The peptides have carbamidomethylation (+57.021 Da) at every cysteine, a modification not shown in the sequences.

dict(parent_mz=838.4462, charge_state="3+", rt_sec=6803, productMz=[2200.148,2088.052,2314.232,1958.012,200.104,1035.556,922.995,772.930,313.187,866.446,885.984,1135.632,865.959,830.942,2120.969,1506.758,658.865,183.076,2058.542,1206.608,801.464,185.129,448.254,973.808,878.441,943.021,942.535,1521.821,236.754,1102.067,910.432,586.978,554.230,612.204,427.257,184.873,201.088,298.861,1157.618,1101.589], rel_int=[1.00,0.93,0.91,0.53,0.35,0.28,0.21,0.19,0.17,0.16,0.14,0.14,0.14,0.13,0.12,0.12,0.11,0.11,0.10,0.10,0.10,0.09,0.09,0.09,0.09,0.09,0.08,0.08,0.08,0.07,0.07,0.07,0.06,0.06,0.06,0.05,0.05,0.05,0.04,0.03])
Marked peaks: 2088.052: y18; 2314.232: y20; 200.104: b2; 772.930: y13++; 313.187: b3; 865.959: y15++; 658.865: y11++; 183.076: b2-NH3; 801.464: y6; 185.129: internal-LA; 1157.618: y20++
Top candidate: AQLLEDLADLDVLSTDDLKNRR
Match confidence: very likely
PTMs: none | Chemical formula: C106H181N31O39 | Error: +1.4 ppm | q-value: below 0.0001 | Observed mass: 2512.317 Da

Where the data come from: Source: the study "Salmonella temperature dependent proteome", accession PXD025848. The sample material stems from Salmonella enterica subsp. enterica serovar Typhimurium str. 14028S. Conditions of this sample: strain: 14028s (NCTC 12023); genotype: wild type; material: whole cell lysate; treatment: growth temperature 20 °C; medium: LB medium. Proteins were cut into peptides with trypsin. The spectra were recorded on Q Exactive.